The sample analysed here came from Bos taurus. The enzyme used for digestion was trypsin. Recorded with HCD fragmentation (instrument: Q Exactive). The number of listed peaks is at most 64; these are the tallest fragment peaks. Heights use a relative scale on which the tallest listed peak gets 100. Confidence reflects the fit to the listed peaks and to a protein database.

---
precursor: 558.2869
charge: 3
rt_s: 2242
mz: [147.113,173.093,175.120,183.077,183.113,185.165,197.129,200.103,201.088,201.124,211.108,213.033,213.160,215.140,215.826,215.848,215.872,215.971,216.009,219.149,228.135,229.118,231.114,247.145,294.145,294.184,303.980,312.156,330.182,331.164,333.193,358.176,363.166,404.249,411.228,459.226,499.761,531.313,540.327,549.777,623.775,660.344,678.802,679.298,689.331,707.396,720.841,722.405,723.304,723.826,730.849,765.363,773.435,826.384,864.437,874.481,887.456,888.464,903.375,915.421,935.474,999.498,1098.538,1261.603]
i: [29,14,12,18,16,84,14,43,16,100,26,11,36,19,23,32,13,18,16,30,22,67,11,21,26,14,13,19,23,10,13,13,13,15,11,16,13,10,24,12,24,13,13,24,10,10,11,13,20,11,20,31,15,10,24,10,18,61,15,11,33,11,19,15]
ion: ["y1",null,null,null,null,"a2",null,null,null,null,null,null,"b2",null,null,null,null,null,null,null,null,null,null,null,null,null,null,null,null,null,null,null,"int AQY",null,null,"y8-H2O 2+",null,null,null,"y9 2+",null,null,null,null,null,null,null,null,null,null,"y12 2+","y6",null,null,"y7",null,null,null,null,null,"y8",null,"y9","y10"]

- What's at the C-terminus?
  Lysine, K.

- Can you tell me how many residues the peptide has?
  The peptide is 14 residues long.

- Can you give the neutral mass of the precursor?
  1671.839 Da, calculated as (m/z − 1.00728) × 3.

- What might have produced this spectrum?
  VLAQYYAVTNEHHK [near certain]

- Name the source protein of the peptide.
  Cell growth-regulating nucleolar protein (LYAR, A0AAA9RX06), residues 339 to 352.

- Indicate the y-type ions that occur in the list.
  y1, y6, y7, y8, y9, y10 and y12.